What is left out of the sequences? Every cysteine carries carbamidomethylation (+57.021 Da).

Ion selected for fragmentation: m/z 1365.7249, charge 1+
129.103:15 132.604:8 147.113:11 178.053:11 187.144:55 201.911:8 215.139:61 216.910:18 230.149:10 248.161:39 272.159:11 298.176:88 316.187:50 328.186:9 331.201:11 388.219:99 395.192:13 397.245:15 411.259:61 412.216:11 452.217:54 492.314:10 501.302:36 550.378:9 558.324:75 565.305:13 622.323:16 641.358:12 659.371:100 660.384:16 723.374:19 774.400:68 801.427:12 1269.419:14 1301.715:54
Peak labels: [(129.103, "y1-H2O"), (147.113, "y1"), (187.144, "a2"), (215.139, "b2"), (230.149, "y2-H2O"), (248.161, "y2"), (272.159, "internal TGI"), (316.187, "b3"), (328.186, "internal IVD"), (388.219, "y4-CH4SO"), (395.192, "y3"), (452.217, "y4"), (501.302, "y5-CH4SO"), (558.324, "y6-CH4SO"), (565.305, "y5"), (622.323, "y6"), (659.371, "y7-CH4SO"), (723.374, "y7"), (774.400, "y8-CH4SO"), (801.427, "b8")]
Rank 1: TLTIVDTGIGM[Oxidation]TK (confidence 50%); alternatively TLTLVDTGIGM[Oxidation]TK (confidence 50%)
Precursor neutral mass: 1364.718 Da

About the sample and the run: Origin (species): Mus musculus. The protease here was trypsin. The data come from Q Exactive HF.